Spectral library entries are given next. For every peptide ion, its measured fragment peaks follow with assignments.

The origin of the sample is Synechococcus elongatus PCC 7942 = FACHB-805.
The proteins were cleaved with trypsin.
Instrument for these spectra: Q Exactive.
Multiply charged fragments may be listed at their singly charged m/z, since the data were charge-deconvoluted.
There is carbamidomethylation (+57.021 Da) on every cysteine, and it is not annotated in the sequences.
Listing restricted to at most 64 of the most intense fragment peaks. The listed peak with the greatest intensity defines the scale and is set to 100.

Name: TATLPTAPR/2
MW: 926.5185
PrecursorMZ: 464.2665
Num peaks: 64
110.071 9
111.117 13
112.087 4 imm(R-17)
115.087 4
116.071 6
120.081 11
123.080 14
123.989 9
128.107 6
129.102 11
130.086 5
134.994 4
136.075 10
140.070 8
143.118 7
145.097 34 a2
146.993 5
147.113 5
149.023 6
165.091 28
169.085 5
173.092 29 b2
175.118 18 y1
178.053 16
185.047 5
185.165 6
187.145 10
192.015 6
192.999 5
201.123 7
203.058 13
205.054 6
205.915 5
208.133 15
210.025 44
211.009 17
212.021 4
252.036 6
255.144 11 y2-17
256.129 33 b3-18
264.928 12
272.172 9 y2
274.139 15 b3
275.023 5
293.874 6
307.929 11
309.926 29
338.183 7
341.217 8
349.940 12
351.935 23
359.028 10
361.027 15
399.905 12
423.798 7
441.802 4
444.254 7 y4
508.735 4
541.310 100 y5
567.839 4
654.395 7 y6
723.616 7
755.433 31 y7
938.072 4
Est. probability: 99%